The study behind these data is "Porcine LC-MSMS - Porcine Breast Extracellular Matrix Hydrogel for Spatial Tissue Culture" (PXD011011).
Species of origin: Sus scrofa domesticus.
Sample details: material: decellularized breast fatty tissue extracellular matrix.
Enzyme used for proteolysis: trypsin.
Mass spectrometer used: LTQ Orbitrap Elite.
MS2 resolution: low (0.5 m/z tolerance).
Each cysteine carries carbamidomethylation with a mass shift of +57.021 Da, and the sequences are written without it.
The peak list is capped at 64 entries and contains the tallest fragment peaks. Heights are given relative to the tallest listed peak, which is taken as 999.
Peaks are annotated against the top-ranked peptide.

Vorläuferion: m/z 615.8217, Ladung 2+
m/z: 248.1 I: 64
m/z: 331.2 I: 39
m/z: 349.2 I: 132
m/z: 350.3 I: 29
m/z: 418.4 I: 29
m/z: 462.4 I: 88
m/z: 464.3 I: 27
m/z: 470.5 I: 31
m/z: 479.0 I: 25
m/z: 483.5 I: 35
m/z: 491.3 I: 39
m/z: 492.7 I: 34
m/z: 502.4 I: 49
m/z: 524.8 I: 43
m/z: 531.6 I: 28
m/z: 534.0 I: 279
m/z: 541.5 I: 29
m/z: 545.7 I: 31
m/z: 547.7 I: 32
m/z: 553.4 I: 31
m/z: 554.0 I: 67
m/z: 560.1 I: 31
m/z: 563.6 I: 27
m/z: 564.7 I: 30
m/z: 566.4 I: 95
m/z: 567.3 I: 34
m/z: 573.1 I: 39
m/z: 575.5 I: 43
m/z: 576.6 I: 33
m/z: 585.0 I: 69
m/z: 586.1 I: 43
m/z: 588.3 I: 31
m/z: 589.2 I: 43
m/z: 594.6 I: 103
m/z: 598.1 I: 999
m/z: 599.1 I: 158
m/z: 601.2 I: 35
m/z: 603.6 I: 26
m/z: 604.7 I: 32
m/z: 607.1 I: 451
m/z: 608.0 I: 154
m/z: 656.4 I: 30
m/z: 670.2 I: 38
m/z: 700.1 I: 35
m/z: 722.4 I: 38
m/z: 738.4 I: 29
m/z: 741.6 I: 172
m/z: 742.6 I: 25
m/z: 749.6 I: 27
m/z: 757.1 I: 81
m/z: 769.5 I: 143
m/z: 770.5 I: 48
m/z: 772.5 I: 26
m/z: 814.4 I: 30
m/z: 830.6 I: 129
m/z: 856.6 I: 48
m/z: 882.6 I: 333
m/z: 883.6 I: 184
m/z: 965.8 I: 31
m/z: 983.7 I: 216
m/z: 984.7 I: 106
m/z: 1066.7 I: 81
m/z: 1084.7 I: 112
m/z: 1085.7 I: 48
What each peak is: 349.2 [y3], 462.4 [y4], 575.5 [y5], 656.4 [b5], 769.5 [b6], 882.6 [b7], 983.7 [b8], 1084.7 [b9], 331.2 [y3-H2O], 1066.7 [b9-H2O], 607.1 [parent-H2O++], 350.3 [y3 M+1], 770.5 [b6 M+1], 883.6 [b7 M+1], 984.7 [b8 M+1], 1085.7 [b9 M+1]
Possible peptides:
- HFLEELLTTQ (secure, 98%)
Modifications: none | Calculated monoisotopic mass: 1229.6292 Da | Mass error: -0.3 ppm | Intensity explained: 37% | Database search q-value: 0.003 | Neutral mass: 1229.629 Da